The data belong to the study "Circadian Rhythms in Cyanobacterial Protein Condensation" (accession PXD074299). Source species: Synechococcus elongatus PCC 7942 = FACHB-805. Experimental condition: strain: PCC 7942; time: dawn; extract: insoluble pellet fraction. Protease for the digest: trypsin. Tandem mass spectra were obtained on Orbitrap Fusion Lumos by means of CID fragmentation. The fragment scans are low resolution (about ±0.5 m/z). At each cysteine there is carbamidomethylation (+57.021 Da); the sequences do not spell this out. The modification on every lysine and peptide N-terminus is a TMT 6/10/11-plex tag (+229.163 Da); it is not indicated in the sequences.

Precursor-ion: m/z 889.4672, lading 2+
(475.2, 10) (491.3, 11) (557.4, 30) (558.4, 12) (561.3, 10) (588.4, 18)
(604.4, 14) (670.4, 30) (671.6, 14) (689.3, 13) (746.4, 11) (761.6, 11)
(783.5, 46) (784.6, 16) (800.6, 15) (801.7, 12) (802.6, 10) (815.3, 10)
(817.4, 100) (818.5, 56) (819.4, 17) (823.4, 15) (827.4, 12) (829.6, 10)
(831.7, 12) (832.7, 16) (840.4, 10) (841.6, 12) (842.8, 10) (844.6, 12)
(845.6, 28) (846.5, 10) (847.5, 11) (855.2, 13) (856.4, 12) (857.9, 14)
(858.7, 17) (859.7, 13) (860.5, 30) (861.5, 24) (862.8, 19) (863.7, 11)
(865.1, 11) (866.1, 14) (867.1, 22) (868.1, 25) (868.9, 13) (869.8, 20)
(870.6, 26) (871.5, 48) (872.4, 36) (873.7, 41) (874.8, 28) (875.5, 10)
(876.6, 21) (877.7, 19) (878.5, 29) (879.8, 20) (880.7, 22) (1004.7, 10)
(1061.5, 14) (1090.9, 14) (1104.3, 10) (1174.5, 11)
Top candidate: SSSIINCLLGEAER
Confidence: 0.90
PTMs: only the fixed ones | Molecular formula: C71[13C]4H129N20[15N]O26S | Monoisotopic mass: 1776.9243 Da | Stretches of unproven order: S1-S3, N6-L9, G10-R14
Matched peaks: b3 491.3, y5 561.3, b4 604.4, precursor-H2O(2+) 880.7, y9 1061.5, y10 1174.5